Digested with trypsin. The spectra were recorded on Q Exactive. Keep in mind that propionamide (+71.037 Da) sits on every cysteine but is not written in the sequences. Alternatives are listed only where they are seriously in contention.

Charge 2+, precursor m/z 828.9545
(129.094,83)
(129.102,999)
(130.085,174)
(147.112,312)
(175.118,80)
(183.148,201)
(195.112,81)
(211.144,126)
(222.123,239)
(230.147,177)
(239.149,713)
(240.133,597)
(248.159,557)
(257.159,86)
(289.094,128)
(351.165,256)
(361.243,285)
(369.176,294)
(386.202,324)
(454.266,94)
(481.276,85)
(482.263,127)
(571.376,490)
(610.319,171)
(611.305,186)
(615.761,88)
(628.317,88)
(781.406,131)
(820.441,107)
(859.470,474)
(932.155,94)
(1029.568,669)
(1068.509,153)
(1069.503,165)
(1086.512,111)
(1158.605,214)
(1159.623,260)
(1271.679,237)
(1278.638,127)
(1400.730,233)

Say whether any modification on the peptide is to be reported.
No.

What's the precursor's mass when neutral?
Evaluating 2 × (m/z − 1.00728) gives 1655.894 Da.

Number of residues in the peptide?
It contains 14 residues.

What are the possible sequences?
QKELEGICNPIITK
Est. probability: 0.99

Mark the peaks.
| m/z | ion |
|---|---|
| 129.102 | y1-H2O |
| 239.149 | b2-H2O |
| 1029.568 | y9 |
| 240.133 | b2-NH3 |
| 248.159 | y2 |
| 571.376 | y5 |
| 859.470 | y7 |
| 386.202 | b3 |
| 147.112 | y1 |
| 369.176 | b3-NH3 |
| 361.243 | y3 |
| 1271.679 | y11 |
| 1400.730 | y12 |
| 1158.605 | y10 |
| 183.148 | int. PI-CO |
| 611.305 | b5-NH3 |
| 230.147 | y2-H2O |
| 130.085 | y1-NH3 |
| 610.319 | b5-H2O |
| 1069.503 | b9-NH3 |
| 1068.509 | b9-H2O |
| 781.406 | b7-NH3 |
| 289.094 | int. CN |
| 1278.638 | b11-H2O |
| 482.263 | b4-NH3 |
| 211.144 | int. PI |
| 1086.512 | b9 |
| 820.441 | parent-NH3++ |
| 628.317 | b5 |
| 257.159 | b2 |
| 481.276 | b4-H2O |

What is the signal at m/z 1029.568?
m/z 1029.568 is assigned as y9, that is, the last 9 residues (GICNPIITK), charge 1+.